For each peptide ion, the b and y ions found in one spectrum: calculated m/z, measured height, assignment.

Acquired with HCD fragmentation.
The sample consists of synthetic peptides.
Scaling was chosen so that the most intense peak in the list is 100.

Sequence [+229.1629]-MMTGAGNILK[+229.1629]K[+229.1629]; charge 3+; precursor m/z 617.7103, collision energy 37
-----
'376.276','100' <y1>
'361.211','82' <b1>
'745.960','65' <y10 2+>
'680.440','61' <y9 2+>
'629.916','53' <y8 2+>
'492.251','43' <b2>
'892.422','35' <b7>
'738.428','34' <b10 2+>
'733.534','33' <y2>
'423.812','27' <y3 2+>
'480.355','27' <y4 2+>
'565.887','27' <y6 2+>
'593.299','23' <b3>
'650.320','21' <b4>
'778.379','18' <b6>
'601.405','16' <y7 2+>
'721.357','16' <b5>
'1005.506','16' <b8>
'367.270','13' <y2 2+>
'537.376','10' <y5 2+>
'1130.766','8' <y6>
'959.702','7' <y4>
'1258.825','7' <y8>
'1118.590','6' <b9>
-----

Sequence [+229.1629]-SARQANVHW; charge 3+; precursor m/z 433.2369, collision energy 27
-----
'478.777','100' <b7 2+>
'547.307','93' <b8 2+>
'429.243','47' <b6 2+>
'205.097','18' <y1>
'956.547','15' <b7>
'342.156','9' <y2>
'857.479','6' <b6>
'272.674','3' <b3 2+>
'388.239','2' <b2>
'626.305','2' <y5>
'372.222','1' <b5 2+>
'544.340','1' <b3>
'555.267','1' <y4>
-----

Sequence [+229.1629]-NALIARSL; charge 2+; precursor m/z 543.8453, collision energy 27
-----
'434.782','100' <b6 2+>
'641.418','41' <b4>
'528.334','38' <b3>
'478.298','34' <b7 2+>
'219.134','25' <y2>
'344.213','21' <b1>
'415.250','20' <b2>
'712.456','17' <b5>
'672.440','14' <y6>
'559.356','12' <y5>
'743.477','12' <y7>
'446.272','8' <y4>
'132.102','4' <y1>
'375.235','3' <y3>
-----

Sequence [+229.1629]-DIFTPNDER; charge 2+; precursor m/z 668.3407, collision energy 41
-----
'304.162','100' <y2>
'345.197','55' <b1>
'175.119','36' <y1>
'605.350','34' <b3>
'458.281','30' <b2>
'706.397','24' <b4>
'991.484','18' <y8>
'630.284','11' <y5>
'878.400','8' <y7>
'1032.520','8' <b7>
'731.332','4' <y6>
'419.188','2' <y3>
'917.493','1' <b6>
-----

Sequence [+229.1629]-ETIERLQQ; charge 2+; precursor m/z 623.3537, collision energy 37
-----
'550.319','100' <b7 2+>
'573.345','87' <b3>
'429.748','78' <b5 2+>
'887.495','71' <y7>
'359.213','64' <b1>
'702.387','64' <b4>
'147.076','54' <y1>
'460.260','47' <b2>
'544.320','36' <y4>
'486.290','30' <b6 2+>
'786.447','24' <y6>
'275.135','13' <y2>
'673.363','12' <y5>
-----

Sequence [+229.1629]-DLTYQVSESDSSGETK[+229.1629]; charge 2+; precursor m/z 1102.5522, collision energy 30
-----
'345.197','100' <b1>
'559.329','100' <b3>
'837.452','100' <y6>
'850.451','100' <b5>
'376.276','80' <y1>
'458.281','80' <b2>
'477.323','80' <y2>
'722.392','60' <b4>
'949.519','60' <b6>
'1255.585','60' <y10>
'663.387','40' <y4>
'1039.510','40' <y8>
'750.419','20' <y5>
'1354.654','20' <y11>
'1367.653','20' <b10>
-----

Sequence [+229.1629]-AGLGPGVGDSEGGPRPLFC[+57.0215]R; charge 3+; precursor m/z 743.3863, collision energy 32
-----
'638.317','100' <y11 2+>
'530.279','48' <y9 2+>
'953.525','41' <b9>
'879.423','30' <y17 2+>
'964.476','24' <y19 2+>
'528.334','23' <b4>
'175.119','20' <y1>
'850.912','20' <y16 2+>
'682.409','19' <b6>
'692.355','19' <y5>
'1027.520','18' <b19 2+>
'301.207','17' <b1>
'471.313','17' <b3>
'768.902','15' <b15 2+>
'947.505','12' <b18 2+>
'1169.600','12' <b11>
'781.477','10' <b7>
'358.229','8' <b2>
'935.965','8' <y18 2+>
'120.081','4' <F immonium>
'802.386','4' <y15 2+>
'873.970','4' <b17 2+>
'335.150','3' <y2>
'473.258','3' <y7 2+>
'482.218','3' <y3>
'1283.643','3' <b13>
'501.769','2' <y8 2+>
-----

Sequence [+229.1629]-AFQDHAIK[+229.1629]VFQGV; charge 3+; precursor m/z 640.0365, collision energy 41
-----
'691.361','100' <b4>
'414.714','80' <b5 2+>
'450.235','41' <y4>
'448.276','16' <b2>
'576.334','15' <b3>
'301.207','14' <b1>
'685.403','8' <b8 2+>
'506.774','7' <b7 2+>
'828.420','6' <b5>
'906.561','6' <y6>
'899.457','5' <b6>
'1019.645','5' <y7>
'1090.682','4' <y8>
'118.086','3' <y1>
'734.937','3' <b9 2+>
'1012.541','3' <b7>
'175.108','2' <y2>
'303.166','2' <y3>
'808.472','2' <b10 2+>
-----

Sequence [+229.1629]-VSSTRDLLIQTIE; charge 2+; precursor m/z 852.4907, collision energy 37
-----
'671.898','100' <b10 2+>
'722.422','70' <b11 2+>
'438.243','43' <b6 2+>
'551.327','39' <b8 2+>
'607.869','35' <b9 2+>
'778.964','26' <b12 2+>
'329.239','21' <b1>
'1375.743','21' <y12>
'1101.646','19' <b8>
'1214.731','18' <b9>
'494.785','16' <b7 2+>
'261.145','12' <y2>
'875.478','11' <b6>
'1342.789','10' <b10>
'148.060','9' <y1>
'988.562','6' <b7>
'416.271','5' <b2>
'604.350','5' <b4>
'1288.711','5' <y11>
'1201.679','4' <y10>
'1443.837','4' <b11>
'362.192','3' <y3>
'503.303','3' <b3>
'760.451','3' <b5>
'1100.631','3' <y9>
'490.251','2' <y4>
-----